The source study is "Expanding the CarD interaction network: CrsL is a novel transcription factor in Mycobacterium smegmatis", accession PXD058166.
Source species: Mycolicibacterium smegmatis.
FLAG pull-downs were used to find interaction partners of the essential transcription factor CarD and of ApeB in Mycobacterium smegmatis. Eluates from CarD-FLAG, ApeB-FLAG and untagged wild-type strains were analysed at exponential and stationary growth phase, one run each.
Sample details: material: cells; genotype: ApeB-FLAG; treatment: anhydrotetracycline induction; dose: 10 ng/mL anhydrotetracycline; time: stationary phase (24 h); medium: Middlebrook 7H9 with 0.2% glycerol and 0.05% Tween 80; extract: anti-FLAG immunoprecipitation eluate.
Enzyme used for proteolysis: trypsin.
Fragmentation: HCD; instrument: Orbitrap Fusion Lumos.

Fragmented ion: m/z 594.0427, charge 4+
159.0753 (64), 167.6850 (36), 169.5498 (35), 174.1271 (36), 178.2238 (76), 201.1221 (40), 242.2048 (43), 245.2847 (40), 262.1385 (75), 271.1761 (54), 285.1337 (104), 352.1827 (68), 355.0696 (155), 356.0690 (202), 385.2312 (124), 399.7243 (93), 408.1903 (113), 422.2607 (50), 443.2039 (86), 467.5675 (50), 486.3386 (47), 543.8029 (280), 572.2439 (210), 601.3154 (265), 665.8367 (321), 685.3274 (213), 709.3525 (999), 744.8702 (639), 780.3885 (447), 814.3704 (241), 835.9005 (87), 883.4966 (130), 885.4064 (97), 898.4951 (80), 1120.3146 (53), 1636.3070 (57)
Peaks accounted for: 486.3386 [y4] | 422.2607 [y7^2] | 543.8029 [y9^2] | 601.3154 [y10^2] | 665.8367 [y11^2] | 709.3525 [y12^2] | 744.8702 [y13^2] | 780.3885 [y14^2] | 285.1337 [b2] | 443.2039 [b4] | 572.2439 [b5] | 685.3274 [b6] | 814.3704 [b7] | 885.4064 [b8] | 271.1761 [y2-17] | 835.9005 [y15-18^2] | 159.0753 [int(SA)]
Possible identities:
- FHSAELEAASEDNERNSVVIR | firm, 99%
Formula: C99H157N31O37
Calculated monoisotopic mass: 2372.1357 Da
Error: +2.5 ppm
Matched intensity: 74%
Bond coverage: 12 of 20
Organism: Mycolicibacterium smegmatis